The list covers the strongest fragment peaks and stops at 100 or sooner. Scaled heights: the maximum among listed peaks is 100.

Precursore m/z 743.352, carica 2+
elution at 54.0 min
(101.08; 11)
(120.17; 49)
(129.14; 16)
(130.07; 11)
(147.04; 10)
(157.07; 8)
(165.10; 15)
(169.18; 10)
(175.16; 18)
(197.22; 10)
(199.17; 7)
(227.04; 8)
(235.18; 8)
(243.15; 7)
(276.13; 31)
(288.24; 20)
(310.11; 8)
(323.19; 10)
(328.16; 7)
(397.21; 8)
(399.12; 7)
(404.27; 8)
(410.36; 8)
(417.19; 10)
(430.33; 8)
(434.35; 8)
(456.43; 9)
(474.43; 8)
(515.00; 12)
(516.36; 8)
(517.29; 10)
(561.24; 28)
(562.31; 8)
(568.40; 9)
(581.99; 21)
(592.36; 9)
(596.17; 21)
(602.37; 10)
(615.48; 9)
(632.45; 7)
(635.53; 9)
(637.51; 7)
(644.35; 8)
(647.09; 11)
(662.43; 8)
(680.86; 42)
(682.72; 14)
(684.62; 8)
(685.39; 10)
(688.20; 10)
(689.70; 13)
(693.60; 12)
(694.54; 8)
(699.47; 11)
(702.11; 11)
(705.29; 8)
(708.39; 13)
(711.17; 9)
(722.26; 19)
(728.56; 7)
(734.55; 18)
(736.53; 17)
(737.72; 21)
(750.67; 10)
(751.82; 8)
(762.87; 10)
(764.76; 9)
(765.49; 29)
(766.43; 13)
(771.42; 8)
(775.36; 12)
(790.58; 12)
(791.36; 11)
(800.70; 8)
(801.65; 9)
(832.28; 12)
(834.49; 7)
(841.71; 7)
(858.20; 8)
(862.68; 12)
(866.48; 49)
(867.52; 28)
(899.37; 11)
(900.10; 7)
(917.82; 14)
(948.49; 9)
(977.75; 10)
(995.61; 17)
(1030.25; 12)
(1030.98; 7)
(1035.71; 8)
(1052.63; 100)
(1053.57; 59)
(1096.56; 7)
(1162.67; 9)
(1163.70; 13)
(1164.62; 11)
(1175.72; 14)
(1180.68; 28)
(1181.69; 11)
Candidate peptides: {"ASFQGETGFGSLER": "confident, 99%"}
Mods: none
Formula: C64H96N18O23
Theoretical neutral mass: 1484.6896 Da
Backbone bonds with an ion: 8 of 13
Protein: Transmembrane protein (TGME49_243290, A0A125YMA5)
Position in protein: 198-211
Neutral mass: 1484.689 Da
Order not fixed by the main ion series: A1-F3, G10-E13
Peak labels: immonium F at 120.17, y1 at 175.16, b3-H2O at 288.24, b4-NH3 or y3 at 417.19, b4 at 434.35, b5-NH3 at 474.43, y5 at 561.24, y5 isotope at 562.31, a6 at 592.36, b6-H2O at 602.37, y6 at 708.39, precursor-H2O 2+ at 734.55, y7 at 765.49, y7 isotope at 766.43, y8 at 866.48, y8 isotope at 867.52, y9 at 995.61, y10 at 1052.63, y10 isotope at 1053.57, y11-H2O at 1162.67, y11 at 1180.68, y11 isotope at 1181.69

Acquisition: Organism of origin: Toxoplasma gondii. Proteolytic enzyme: trypsin. Instrument used: Orbitrap Eclipse. Low-resolution MS/MS; allow 0.5 m/z on fragment masses.